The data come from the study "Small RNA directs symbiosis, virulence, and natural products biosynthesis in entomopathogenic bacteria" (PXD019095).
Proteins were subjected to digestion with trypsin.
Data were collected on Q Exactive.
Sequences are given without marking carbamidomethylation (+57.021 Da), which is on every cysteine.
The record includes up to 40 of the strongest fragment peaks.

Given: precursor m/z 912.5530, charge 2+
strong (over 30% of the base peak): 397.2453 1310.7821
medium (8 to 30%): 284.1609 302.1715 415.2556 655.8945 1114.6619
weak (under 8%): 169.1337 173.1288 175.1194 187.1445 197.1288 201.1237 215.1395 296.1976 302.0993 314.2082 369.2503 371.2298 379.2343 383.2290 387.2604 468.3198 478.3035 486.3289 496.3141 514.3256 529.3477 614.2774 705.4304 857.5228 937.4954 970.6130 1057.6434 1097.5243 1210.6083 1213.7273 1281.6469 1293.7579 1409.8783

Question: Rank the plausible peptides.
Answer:
1) TVTLVPVGSLTNIALAVR [confident]

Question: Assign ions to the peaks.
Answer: 169.1337 = internal VP-CO, 173.1288 = a2, 175.1194 = y1, 187.1445 = internal TL-CO, 197.1288 = internal VP, 201.1237 = b2, 215.1395 = internal TL, 284.1609 = b3-H2O, 296.1976 = internal VPV, 302.1715 = b3, 314.2082 = internal VTL, 369.2503 = internal IALA, 387.2604 = a4, 397.2453 = b4-H2O, 415.2556 = b4, 486.3289 = a5, 496.3141 = b5-H2O, 514.3256 = b5, 529.3477 = y5, 655.8945 = y13 2+, 705.4304 = y14 2+, 857.5228 = y8, 970.6130 = y9, 1057.6434 = y10, 1114.6619 = y11, 1213.7273 = y12, 1293.7579 = y13-NH3, 1310.7821 = y13
Apparently also in the isolation window: DADLQAICSMGINLFR, 2+, precursor 912.44. Ions: 302.0993 = b3, 614.2774 = b6, 937.4954 = y8, 1097.5243 = y9, 1210.6083 = y10, 1281.6469 = y11